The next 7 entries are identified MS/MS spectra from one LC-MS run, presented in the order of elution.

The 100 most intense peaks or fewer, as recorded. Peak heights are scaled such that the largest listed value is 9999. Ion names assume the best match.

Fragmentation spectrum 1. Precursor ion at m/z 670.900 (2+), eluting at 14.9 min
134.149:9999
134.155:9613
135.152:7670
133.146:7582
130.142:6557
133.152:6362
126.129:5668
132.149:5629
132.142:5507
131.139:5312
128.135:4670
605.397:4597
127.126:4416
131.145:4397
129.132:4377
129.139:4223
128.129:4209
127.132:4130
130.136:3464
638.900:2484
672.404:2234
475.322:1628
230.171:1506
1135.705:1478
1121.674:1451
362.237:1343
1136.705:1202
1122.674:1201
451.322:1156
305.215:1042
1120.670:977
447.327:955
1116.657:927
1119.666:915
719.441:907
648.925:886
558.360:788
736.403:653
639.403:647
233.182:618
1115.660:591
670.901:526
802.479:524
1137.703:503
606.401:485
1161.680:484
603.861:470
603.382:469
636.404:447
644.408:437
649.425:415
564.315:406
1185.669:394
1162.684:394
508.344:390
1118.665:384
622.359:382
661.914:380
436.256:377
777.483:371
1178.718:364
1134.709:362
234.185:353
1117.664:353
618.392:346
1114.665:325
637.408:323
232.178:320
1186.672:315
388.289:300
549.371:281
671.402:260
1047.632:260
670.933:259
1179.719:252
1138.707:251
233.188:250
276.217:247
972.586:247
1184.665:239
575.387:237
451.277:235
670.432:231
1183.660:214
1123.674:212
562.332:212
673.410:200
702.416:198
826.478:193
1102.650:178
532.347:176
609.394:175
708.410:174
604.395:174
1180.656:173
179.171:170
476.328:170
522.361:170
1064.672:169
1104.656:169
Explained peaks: 451.322 y(1), 508.344 y(2), 605.397 y(3), 719.441 y(4), 362.237 b(1), 475.322 b(2), 622.359 b(3), 736.403 b(4), 702.416 y(4)-NH3, 802.479 y(5)-CH4SO, 558.360 b(3)-CH4SO, 672.404 b(4)-CH4SO, 826.478 b(6)-CH4SO, 447.327 a(2), 708.410 a(4), 638.900 precursor-CH4SO²⁺, 670.901 precursor²⁺, 305.215 tag ion, 126.129 reporter, 127.126 reporter, 127.132 reporter, 128.129 reporter, 128.135 reporter, 129.132 reporter, 129.139 reporter, 130.136 reporter, 130.142 reporter, 131.139 reporter, 131.145 reporter, 132.142 reporter, 132.149 reporter, 133.146 reporter, 133.152 reporter, 134.149 reporter, 134.155 reporter, 135.152 reporter, 476.328 b(2) 13C, 606.401 y(3) 13C, 639.403 precursor-CH4SO²⁺ 13C, 671.402 precursor²⁺ 13C, 673.410 b(4)-CH4SO 13C
Peptide: [+304.2071]-GLM[+15.9949]NPGK[+304.2071]
Match confidence: 99%
Elemental formula: C46[13C]14H103N11[15N]4O16S | Bonds covered: 6 of 6 | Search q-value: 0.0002 | From protein: Probable D-lactate dehydrogenase, mitochondrial (Ldhd, Q7TNG8) | Order not fixed by the main ion series: none

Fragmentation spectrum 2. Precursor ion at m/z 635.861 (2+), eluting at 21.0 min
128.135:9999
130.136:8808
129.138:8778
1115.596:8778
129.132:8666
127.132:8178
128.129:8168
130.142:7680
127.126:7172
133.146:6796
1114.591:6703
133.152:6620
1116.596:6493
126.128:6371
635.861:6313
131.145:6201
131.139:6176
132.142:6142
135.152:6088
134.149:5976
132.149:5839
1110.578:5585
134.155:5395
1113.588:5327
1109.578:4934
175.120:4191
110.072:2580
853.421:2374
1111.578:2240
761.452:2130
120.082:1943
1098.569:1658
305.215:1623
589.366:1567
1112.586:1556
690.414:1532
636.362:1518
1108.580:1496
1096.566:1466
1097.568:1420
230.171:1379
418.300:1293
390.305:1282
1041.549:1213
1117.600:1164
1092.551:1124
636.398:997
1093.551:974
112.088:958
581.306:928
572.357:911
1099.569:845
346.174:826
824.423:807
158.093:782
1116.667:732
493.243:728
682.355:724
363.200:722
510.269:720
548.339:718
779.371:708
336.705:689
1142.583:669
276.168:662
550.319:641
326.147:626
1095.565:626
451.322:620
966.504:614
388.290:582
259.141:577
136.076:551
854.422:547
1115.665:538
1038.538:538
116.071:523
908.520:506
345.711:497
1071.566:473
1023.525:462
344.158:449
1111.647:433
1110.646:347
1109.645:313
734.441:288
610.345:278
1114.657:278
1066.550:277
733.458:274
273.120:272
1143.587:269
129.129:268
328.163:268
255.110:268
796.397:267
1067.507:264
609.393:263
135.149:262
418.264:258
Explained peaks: 175.120 y(1), 276.168 y(2), 363.200 y(3), 510.269 y(4), 581.306 y(5), 682.355 y(6), 796.397 y(7), 853.421 y(8), 418.300 b(1), 589.366 b(3), 690.414 b(4), 761.452 b(5), 908.520 b(6), 158.093 y(1)-NH3, 259.141 y(2)-NH3, 346.174 y(3)-NH3, 493.243 y(4)-NH3, 779.371 y(7)-NH3, 390.305 a(1), 733.458 a(5), 635.861 precursor²⁺, 255.110 int GNT-H2O, 273.120 int GNT, 344.158 int GNTA, 112.088 imm. R-NH3, 120.082 imm. F, 305.215 tag ion, 126.128 reporter, 127.126 reporter, 127.132 reporter, 128.129 reporter, 128.135 reporter, 129.129 reporter, 129.132 reporter, 129.138 reporter, 130.136 reporter, 130.142 reporter, 131.139 reporter, 131.145 reporter, 132.142 reporter, 132.149 reporter, 133.146 reporter, 133.152 reporter, 134.149 reporter, 134.155 reporter, 135.149 reporter, 135.152 reporter, 636.362 precursor²⁺ 13C, 854.422 y(8) 13C
Peptide: [+304.2071]-IGNTAFSTR
Match confidence: 99%
Elemental formula: C49[13C]7H92N14[15N]2O17 | Bonds covered: 8 of 8 | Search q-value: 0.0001 | From protein: Peptide-N(4)-(N-acetyl-beta-glucosaminyl)asparagine amidase (Ngly1, Q9JI78) | Order not fixed by the main ion series: none

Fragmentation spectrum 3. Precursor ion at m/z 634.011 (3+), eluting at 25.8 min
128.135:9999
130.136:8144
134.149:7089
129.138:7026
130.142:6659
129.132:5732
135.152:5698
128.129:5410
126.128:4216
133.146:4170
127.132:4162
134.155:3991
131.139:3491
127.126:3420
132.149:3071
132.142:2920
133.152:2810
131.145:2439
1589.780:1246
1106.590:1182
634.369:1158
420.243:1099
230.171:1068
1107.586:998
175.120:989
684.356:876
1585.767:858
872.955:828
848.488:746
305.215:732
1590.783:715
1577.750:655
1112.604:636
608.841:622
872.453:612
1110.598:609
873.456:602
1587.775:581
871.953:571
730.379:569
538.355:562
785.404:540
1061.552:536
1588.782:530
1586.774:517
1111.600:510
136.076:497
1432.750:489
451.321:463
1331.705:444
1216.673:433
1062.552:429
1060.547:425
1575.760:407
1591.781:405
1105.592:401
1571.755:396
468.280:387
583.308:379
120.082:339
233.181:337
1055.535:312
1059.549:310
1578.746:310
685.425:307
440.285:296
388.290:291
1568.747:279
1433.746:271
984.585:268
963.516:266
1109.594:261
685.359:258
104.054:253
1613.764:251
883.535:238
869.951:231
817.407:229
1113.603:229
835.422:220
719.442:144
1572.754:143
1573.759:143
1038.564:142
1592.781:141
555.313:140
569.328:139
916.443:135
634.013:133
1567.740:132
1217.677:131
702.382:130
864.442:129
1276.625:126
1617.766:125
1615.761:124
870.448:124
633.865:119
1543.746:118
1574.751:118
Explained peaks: 175.120 y(1), 883.535 y(4), 984.585 y(5), 1216.673 y(7), 608.841 y(7)²⁺, 1331.705 y(8), 1432.750 y(9), 468.280 b(1), 569.328 b(2), 684.356 b(3), 785.404 b(4), 916.443 b(5), 719.442 y(3)-NH3, 440.285 a(1), 634.013 precursor³⁺, 104.054 imm. M, 120.082 imm. F, 136.076 imm. Y, 305.215 tag ion, 126.128 reporter, 127.126 reporter, 127.132 reporter, 128.129 reporter, 128.135 reporter, 129.132 reporter, 129.138 reporter, 130.136 reporter, 130.142 reporter, 131.139 reporter, 131.145 reporter, 132.142 reporter, 132.149 reporter, 133.146 reporter, 133.152 reporter, 134.149 reporter, 134.155 reporter, 135.152 reporter, 685.359 b(3) 13C, 1217.677 y(7) 13C, 1433.746 y(9) 13C
Peptide: [+304.2071]-YTDTMTFK[+304.2071]ER
Match confidence: 99%
Elemental formula: C72[13C]14H136N16[15N]4O25S | Bonds covered: 7 of 9 | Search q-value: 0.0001 | Order not fixed by the main ion series: F7-E9

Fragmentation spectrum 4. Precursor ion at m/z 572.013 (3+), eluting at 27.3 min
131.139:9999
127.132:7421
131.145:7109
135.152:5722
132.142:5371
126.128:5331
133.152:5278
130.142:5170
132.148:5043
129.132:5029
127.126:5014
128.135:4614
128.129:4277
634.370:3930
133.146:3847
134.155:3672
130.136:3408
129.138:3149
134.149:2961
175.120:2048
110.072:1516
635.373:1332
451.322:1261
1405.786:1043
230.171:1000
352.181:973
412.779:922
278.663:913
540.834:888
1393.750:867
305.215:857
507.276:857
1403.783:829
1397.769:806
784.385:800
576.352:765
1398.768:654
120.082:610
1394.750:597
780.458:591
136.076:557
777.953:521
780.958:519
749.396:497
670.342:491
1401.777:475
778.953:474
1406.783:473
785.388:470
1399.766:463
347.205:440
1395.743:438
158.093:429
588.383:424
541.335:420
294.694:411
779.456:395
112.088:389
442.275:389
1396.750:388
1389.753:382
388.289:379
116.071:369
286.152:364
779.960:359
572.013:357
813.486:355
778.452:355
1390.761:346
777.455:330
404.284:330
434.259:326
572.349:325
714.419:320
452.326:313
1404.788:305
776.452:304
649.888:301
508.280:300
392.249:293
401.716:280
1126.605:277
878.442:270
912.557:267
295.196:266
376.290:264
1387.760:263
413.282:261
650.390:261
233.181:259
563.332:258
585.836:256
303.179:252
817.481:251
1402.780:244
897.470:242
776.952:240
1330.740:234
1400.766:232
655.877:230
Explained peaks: 175.120 y(1), 303.179 y(2), 563.332 y(4), 634.370 y(5), 749.396 y(6), 878.442 y(7), 655.877 y(8)²⁺, 404.284 b(1), 540.834 b(4)²⁺, 576.352 b(5)²⁺, 649.888 b(6)²⁺, 158.093 y(1)-NH3, 286.152 y(2)-NH3, 376.290 a(1), 572.013 precursor³⁺, 112.088 imm. R-NH3, 120.082 imm. F, 305.215 tag ion, 126.128 reporter, 127.126 reporter, 127.132 reporter, 128.129 reporter, 128.135 reporter, 129.132 reporter, 129.138 reporter, 130.136 reporter, 130.142 reporter, 131.139 reporter, 131.145 reporter, 132.142 reporter, 132.148 reporter, 133.146 reporter, 133.152 reporter, 134.149 reporter, 134.155 reporter, 135.152 reporter, 541.335 b(4)²⁺ 13C, 572.349 precursor³⁺ 13C, 635.373 y(5) 13C, 650.390 b(6)²⁺ 13C
Peptide: [+304.2071]-VK[+304.2071]EDAFLQR
Match confidence: 99%
Elemental formula: C65[13C]14H130N16[15N]4O21 | Bonds covered: 8 of 8 | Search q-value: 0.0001 | From protein: Epidermal growth factor receptor (Egfr, Q01279) | Order not fixed by the main ion series: none

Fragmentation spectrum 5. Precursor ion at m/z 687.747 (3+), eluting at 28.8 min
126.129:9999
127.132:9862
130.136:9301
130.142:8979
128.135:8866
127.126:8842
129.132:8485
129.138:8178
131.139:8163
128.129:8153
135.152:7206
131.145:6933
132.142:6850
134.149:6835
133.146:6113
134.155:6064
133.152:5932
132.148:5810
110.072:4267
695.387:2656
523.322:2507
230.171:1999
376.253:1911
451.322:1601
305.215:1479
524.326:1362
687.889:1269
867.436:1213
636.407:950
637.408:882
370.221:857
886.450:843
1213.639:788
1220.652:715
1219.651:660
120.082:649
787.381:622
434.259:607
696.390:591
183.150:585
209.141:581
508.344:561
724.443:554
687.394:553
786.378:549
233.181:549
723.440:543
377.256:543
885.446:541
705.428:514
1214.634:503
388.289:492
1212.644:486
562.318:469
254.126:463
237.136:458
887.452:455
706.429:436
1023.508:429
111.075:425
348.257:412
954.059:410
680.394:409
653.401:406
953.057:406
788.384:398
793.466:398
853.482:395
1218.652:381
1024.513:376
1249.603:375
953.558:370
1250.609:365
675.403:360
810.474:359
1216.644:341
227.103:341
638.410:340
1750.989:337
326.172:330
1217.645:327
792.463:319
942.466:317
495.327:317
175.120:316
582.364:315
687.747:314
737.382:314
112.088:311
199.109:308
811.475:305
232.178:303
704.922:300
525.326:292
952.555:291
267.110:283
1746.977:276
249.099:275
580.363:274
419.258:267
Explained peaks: 451.322 y(1), 582.364 y(2), 653.401 y(3), 853.482 y(5), 434.259 b(1), 562.318 b(2), 675.403 b(3), 704.922 b(7)²⁺, 687.747 precursor³⁺, 305.215 tag ion, 126.129 reporter, 127.126 reporter, 127.132 reporter, 128.129 reporter, 128.135 reporter, 129.132 reporter, 129.138 reporter, 130.136 reporter, 130.142 reporter, 131.139 reporter, 131.145 reporter, 132.142 reporter, 132.148 reporter, 133.146 reporter, 133.152 reporter, 134.149 reporter, 134.155 reporter, 135.152 reporter, 705.428 b(7)²⁺ 13C
Peptide: [+304.2071]-EQLTK[+304.2071]AEAMK[+304.2071]
Match confidence: 90%
Elemental formula: C72[13C]21H160N16[15N]6O26S | Bonds covered: 7 of 9 | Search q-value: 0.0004 | From protein: Kinesin family member 13B (Kif13b, A0A286YCV9) | Order not fixed by the main ion series: T4-K5, A6-E7

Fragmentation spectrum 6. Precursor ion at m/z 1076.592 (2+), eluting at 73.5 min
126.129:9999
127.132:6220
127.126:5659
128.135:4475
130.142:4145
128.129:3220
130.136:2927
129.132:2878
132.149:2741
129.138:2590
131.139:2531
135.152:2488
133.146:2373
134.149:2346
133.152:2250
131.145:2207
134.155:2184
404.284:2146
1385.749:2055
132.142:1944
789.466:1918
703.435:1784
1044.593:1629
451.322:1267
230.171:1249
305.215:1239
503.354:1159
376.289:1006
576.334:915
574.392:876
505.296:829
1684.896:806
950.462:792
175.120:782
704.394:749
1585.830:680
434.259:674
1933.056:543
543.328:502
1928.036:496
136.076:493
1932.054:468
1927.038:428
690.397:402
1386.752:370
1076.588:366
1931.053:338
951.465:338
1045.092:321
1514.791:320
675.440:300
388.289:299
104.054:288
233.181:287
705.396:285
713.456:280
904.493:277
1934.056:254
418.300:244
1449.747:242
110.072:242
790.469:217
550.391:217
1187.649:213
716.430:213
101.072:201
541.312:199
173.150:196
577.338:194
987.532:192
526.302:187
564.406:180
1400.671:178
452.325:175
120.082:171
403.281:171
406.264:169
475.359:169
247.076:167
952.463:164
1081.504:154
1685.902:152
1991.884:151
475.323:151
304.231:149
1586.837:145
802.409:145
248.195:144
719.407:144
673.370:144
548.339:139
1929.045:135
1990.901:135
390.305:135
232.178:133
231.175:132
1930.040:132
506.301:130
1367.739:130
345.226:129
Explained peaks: 175.120 y(1), 345.226 y(3), 543.328 y(5), 690.397 y(6), 789.466 y(7), 904.493 y(8), 1449.747 y(13), 404.284 b(1), 503.354 b(2), 574.392 b(3), 703.435 b(4), 526.302 y(5)-NH3, 673.370 y(6)-NH3, 987.532 y(9)-CH4SO, 1187.649 y(11)-CH4SO, 1385.749 y(13)-CH4SO, 1514.791 y(14)-CH4SO, 1585.830 y(15)-CH4SO, 1684.896 y(16)-CH4SO, 376.289 a(1), 475.359 a(2), 675.440 a(4), 1044.593 precursor-CH4SO²⁺, 1076.588 precursor²⁺, 104.054 imm. M, 120.082 imm. F, 305.215 tag ion, 126.129 reporter, 127.126 reporter, 127.132 reporter, 128.129 reporter, 128.135 reporter, 129.132 reporter, 129.138 reporter, 130.136 reporter, 130.142 reporter, 131.139 reporter, 131.145 reporter, 132.142 reporter, 132.149 reporter, 133.146 reporter, 133.152 reporter, 134.149 reporter, 134.155 reporter, 135.152 reporter, 790.469 y(7) 13C, 1045.092 precursor-CH4SO²⁺ 13C, 1386.752 y(13)-CH4SO 13C, 1586.837 y(15)-CH4SO 13C, 1685.902 y(16)-CH4SO 13C
Peptide: [+304.2071]-VVAEPTSLM[+15.9949]DVFPTVAR
Match confidence: 99%
Elemental formula: C90[13C]7H159N21[15N]2O29S | Bonds covered: 10 of 16 | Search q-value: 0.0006 | From protein: Steryl-sulfatase (Sts, P50427) | Order not fixed by the main ion series: P5-M9, P13-T14, V15-A16

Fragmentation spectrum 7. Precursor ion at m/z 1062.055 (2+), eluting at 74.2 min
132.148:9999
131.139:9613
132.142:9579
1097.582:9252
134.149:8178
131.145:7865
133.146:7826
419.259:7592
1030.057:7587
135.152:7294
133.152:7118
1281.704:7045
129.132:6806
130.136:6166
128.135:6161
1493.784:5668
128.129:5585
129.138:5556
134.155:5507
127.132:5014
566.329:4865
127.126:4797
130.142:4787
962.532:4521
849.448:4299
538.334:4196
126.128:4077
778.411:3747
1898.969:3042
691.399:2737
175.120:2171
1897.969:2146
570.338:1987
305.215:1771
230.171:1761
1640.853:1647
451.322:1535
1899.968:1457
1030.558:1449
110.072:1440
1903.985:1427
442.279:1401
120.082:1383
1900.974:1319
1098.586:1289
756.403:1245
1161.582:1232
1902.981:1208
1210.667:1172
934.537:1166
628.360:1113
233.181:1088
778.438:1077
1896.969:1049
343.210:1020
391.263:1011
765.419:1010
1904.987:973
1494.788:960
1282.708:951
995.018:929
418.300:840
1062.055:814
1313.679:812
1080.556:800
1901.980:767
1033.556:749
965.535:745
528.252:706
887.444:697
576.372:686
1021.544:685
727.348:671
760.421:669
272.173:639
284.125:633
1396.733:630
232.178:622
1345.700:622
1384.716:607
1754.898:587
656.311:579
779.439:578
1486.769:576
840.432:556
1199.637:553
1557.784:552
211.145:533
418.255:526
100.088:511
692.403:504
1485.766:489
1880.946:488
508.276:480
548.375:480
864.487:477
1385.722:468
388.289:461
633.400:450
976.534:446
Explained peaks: 175.120 y(1), 1161.582 y(10), 1345.700 y(12), 1557.784 y(14), 419.259 b(1), 566.329 b(2), 778.411 b(4), 849.448 b(5), 962.532 b(6), 442.279 y(4)-CH4SO, 570.338 y(5)-CH4SO, 756.403 y(7)-CH4SO, 887.444 y(8)-CH4SO, 1097.582 y(10)-CH4SO, 1210.667 y(11)-CH4SO, 1281.704 y(12)-CH4SO, 1396.733 y(13)-CH4SO, 1493.784 y(14)-CH4SO, 1640.853 y(15)-CH4SO, 391.263 a(1), 538.334 a(2), 934.537 a(6), 1030.057 precursor-CH4SO²⁺, 1062.055 precursor²⁺, 284.125 int PDA, 528.252 int PLMGE, 656.311 int PLMGEQ, 120.082 imm. F, 305.215 tag ion, 126.128 reporter, 127.126 reporter, 127.132 reporter, 128.129 reporter, 128.135 reporter, 129.132 reporter, 129.138 reporter, 130.136 reporter, 130.142 reporter, 131.139 reporter, 131.145 reporter, 132.142 reporter, 132.148 reporter, 133.146 reporter, 133.152 reporter, 134.149 reporter, 134.155 reporter, 135.152 reporter, 1030.558 precursor-CH4SO²⁺ 13C, 1098.586 y(10)-CH4SO 13C, 1282.708 y(12)-CH4SO 13C, 1494.788 y(14)-CH4SO 13C
Peptide: [+304.2071]-NFPDAIPLMGEQALM[+15.9949]R
Match confidence: 90%
Also possible: [+304.2071]-NFPDAIPLM[+15.9949]GEQALMR 5%
Elemental formula: C87[13C]7H152N22[15N]2O27S2 | Bonds covered: 6 of 15 | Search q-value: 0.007 | From protein: Kynurenine 3-monooxygenase (Kmo, Q91WN4) | Order not fixed by the main ion series: P3-D4, P7-M15

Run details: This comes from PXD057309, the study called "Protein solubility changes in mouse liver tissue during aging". Material from Mus musculus was analysed. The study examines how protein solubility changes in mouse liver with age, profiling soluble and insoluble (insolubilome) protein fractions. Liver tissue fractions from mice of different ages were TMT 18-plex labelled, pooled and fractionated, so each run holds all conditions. Experimental condition: run type: fraction series; material: liver; fraction: 48. Proteolysis: trypsin. Tandem mass spectra were obtained on Orbitrap Exploris 480 by means of HCD fragmentation.